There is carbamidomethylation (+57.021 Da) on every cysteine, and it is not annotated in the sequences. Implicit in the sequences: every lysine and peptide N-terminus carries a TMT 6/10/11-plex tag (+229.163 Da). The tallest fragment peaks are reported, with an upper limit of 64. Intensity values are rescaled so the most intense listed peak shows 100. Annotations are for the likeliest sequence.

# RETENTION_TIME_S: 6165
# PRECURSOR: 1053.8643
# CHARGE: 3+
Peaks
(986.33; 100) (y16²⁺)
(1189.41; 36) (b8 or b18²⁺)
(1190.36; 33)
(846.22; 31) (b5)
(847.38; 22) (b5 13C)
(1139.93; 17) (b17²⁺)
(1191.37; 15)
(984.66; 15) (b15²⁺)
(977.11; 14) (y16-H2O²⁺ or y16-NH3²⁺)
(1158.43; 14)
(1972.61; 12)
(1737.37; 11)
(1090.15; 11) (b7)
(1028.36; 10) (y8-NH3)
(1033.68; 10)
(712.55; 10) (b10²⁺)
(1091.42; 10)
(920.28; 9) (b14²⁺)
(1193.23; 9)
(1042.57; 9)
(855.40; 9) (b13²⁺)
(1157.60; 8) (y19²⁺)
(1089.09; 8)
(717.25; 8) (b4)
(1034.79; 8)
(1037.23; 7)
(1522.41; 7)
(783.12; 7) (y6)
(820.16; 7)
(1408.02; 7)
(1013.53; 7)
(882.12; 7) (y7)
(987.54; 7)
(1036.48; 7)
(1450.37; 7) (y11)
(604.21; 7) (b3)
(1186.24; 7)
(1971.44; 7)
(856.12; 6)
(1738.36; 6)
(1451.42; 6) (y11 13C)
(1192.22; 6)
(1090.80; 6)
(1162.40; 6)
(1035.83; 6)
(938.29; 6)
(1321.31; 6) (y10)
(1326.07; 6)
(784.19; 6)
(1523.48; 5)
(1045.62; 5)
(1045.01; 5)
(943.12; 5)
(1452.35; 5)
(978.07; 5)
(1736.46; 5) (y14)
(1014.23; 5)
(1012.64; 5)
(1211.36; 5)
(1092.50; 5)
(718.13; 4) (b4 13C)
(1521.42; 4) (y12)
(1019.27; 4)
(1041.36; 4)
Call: NFLIEPFVPHSQAEEFYVCIYATR - 99%
PTMs: only the fixed ones | Molecular formula: C145[13C]4H216N33[15N]O40S | Cleavages seen: 12 of 23 | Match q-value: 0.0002 | Protein match: ATP-citrate synthase (Acly, Q91V92) | Location: 104-127 | Precursor neutral mass: 3158.571 Da

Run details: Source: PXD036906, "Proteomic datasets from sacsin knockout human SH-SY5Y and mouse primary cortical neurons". The sample comes from Mus musculus. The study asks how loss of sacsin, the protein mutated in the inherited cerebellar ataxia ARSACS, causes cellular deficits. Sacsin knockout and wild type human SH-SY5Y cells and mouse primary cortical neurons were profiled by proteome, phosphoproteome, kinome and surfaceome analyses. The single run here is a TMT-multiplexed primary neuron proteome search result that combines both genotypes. Protease: trypsin. Fragmentation was done with CID. The fragment scans are low resolution (about ±0.5 m/z).